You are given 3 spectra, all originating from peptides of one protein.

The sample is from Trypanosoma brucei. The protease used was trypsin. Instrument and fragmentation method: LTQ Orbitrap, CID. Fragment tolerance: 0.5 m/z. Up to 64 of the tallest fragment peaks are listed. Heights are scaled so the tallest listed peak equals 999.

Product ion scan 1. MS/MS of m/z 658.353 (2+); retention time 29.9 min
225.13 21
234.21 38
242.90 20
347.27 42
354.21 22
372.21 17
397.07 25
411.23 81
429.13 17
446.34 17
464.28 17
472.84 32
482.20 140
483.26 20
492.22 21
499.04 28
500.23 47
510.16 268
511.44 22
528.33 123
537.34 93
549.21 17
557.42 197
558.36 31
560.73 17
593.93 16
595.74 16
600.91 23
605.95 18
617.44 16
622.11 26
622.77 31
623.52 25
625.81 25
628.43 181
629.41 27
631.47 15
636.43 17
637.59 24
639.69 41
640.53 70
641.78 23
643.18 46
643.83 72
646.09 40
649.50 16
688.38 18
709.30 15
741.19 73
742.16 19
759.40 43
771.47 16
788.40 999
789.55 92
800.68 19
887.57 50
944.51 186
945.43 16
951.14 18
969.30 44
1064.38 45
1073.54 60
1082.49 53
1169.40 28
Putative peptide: ELEGVC(cam)APILSK
Certainty: confident, 99%
Annotated peaks:
* 234.21 = y2
* 347.27 = y3
* 557.42 = y5
* 628.43 = y6
* 788.40 = y7
* 887.57 = y8
* 944.51 = y9
* 472.84 = y9(2+)
* 1073.54 = y10
* 537.34 = y10(2+)
* 528.33 = b5
* 688.38 = b6
* 759.40 = b7
* 1082.49 = b10
* 225.13 = b2-18
* 354.21 = b3-18
* 411.23 = b4-18
* 510.16 = b5-18
* 500.23 = a5
* 558.36 = y5+i
* 629.41 = y6+i
* 789.55 = y7+i
* 945.43 = y9+i

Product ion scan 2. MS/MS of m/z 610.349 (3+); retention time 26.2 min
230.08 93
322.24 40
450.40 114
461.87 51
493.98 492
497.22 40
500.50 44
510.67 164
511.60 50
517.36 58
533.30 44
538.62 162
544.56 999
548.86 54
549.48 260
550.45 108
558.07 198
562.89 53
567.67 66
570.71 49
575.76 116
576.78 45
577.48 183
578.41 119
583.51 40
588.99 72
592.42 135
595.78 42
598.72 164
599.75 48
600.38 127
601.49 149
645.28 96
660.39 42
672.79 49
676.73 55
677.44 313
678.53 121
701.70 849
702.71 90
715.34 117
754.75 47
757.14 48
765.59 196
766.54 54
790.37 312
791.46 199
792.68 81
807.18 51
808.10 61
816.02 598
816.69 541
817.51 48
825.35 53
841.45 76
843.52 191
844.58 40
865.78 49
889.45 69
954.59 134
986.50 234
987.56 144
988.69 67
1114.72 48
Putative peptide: VVTKGDDKPVIQVQFR
Certainty: confident, 99%
Annotated peaks:
* 322.24 = y2
* 450.40 = y3
* 549.48 = y4
* 677.44 = y5
* 790.37 = y6
* 889.45 = y7
* 986.50 = y8
* 493.98 = y8(2+)
* 1114.72 = y9
* 558.07 = y9(2+)
* 701.70 = y12(2+)
* 765.59 = y13(2+)
* 510.67 = y13(3+)
* 816.02 = y14(2+)
* 544.56 = y14(3+)
* 865.78 = y15(2+)
* 600.38 = b6
* 715.34 = b7
* 843.52 = b8
* 754.75 = b14(2+)
* 660.39 = y5-17
* 550.45 = y4+i
* 678.53 = y5+i
* 791.46 = y6+i
* 844.58 = b8+i
* 987.56 = y8+i

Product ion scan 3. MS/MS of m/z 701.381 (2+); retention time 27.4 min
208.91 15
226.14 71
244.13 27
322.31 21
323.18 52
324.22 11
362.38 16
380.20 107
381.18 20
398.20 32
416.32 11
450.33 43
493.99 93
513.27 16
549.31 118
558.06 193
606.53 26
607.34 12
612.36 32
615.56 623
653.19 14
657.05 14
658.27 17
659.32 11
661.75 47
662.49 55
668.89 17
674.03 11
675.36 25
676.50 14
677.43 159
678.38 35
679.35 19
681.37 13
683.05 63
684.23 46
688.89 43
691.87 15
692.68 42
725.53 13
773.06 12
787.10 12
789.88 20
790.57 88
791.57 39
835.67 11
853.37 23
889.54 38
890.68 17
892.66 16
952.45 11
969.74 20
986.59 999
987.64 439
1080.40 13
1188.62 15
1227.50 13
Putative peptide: GDDKPVIQVQFR
Certainty: confident, 99%
Annotated peaks:
* 322.31 = y2
* 450.33 = y3
* 549.31 = y4
* 677.43 = y5
* 790.57 = y6
* 889.54 = y7
* 986.59 = y8
* 493.99 = y8(2+)
* 558.06 = y9(2+)
* 615.56 = y10(2+)
* 612.36 = b6
* 853.37 = b8
* 969.74 = y8-17
* 606.53 = y10-18(2+)
* 398.20 = b4-18
* 678.38 = y5+i
* 791.57 = y6+i
* 890.68 = y7+i
* 987.64 = y8+i

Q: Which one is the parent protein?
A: Heat shock 70 kDa protein 4 (P11145).

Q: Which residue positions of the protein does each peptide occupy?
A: VVTKGDDKPVIQVQFR (94-109), GDDKPVIQVQFR (98-109), ELEGVCAPILSK (601-612).

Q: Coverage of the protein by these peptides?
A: Sequence coverage: 28/661 residues, 4%.